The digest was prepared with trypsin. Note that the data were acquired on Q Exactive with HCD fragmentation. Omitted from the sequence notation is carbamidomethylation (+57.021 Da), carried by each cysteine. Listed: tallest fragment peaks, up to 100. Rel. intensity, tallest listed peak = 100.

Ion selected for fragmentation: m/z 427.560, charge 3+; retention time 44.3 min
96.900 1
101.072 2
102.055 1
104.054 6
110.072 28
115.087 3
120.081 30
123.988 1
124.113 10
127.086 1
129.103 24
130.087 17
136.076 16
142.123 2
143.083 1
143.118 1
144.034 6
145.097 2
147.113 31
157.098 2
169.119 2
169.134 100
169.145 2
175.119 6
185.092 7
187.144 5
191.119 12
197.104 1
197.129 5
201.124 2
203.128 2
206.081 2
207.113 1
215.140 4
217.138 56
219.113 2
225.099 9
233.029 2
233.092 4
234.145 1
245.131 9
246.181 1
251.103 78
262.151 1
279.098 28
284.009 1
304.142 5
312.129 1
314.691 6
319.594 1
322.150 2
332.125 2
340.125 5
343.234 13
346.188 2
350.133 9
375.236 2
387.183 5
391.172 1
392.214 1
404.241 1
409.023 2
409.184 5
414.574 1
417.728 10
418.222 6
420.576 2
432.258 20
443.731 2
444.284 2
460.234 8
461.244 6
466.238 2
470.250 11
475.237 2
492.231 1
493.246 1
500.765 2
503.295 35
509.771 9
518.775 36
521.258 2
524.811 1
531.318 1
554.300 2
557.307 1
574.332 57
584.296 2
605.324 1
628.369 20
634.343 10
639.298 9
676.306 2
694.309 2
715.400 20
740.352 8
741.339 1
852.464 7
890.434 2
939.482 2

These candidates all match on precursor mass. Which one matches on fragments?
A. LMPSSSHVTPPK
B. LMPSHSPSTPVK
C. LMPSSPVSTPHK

Candidate B. Matching b and y ions: 8 for A, 14 for B and 8 for C.

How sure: almost certain
Assigned peaks: 147.113 = y1, 246.181 = y2, 343.234 = y3, 444.284 = y4, 531.318 = y5, 628.369 = y6, 314.691 = y6 2+, 715.400 = y7, 852.464 = y8, 939.482 = y9, 470.250 = y9 2+, 518.775 = y10 2+, 346.188 = y10 3+, 584.296 = y11 2+, 245.131 = b2, 129.103 = y1-H2O, 130.087 = y1-NH3, 417.728 = y8-H2O 2+, 418.222 = y8-NH3 2+, 461.244 = y9-H2O 2+, 509.771 = y10-H2O 2+, 217.138 = a2, 304.142 = int PSH-H2O, 312.129 = int SHS, 322.150 = int PSH, 409.184 = int PSHS, 104.054 = M immonium, 110.072 = H immonium